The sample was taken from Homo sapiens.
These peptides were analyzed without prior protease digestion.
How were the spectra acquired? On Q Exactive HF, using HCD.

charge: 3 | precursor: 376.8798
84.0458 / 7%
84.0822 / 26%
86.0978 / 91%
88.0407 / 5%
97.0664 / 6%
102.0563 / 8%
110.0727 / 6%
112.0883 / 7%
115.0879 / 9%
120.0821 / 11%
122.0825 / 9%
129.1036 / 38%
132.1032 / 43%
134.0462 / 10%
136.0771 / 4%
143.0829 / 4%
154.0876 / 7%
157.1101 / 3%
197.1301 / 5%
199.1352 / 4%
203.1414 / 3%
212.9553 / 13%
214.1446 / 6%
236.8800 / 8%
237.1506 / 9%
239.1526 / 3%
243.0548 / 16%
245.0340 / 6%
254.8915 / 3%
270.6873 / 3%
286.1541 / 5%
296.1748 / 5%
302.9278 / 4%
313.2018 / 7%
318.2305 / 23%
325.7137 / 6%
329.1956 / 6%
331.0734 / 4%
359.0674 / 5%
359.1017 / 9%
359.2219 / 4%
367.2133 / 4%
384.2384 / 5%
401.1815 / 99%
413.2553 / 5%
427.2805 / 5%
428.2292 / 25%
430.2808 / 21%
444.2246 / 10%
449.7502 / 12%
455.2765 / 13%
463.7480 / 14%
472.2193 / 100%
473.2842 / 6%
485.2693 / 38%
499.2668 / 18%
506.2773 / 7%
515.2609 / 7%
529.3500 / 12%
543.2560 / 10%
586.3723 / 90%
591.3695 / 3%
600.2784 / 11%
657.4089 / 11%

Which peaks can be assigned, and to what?
586.37,y6
657.41,y7 +A
286.15,b2 +RE
401.18,b3 +D
472.22,b4 +A
543.26,b5 +A
506.28,b10^2+
444.22,a4
515.26,a5
115.09,int AA-CO
143.08,int AA
84.05,imm. E-H2O
86.10,imm. L/I
88.04,imm. D
102.06,imm. E
112.09,imm. R-NH3

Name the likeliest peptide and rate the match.
  REDAARAIAGV, 90%

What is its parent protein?
Eukaryotic translation initiation factor 3 subunit G (EIF3G, O75821), residues 290 to 300.

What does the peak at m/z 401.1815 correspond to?
mz=401.1815; ion=b3; description=the first 3 residues (RED), charge 1+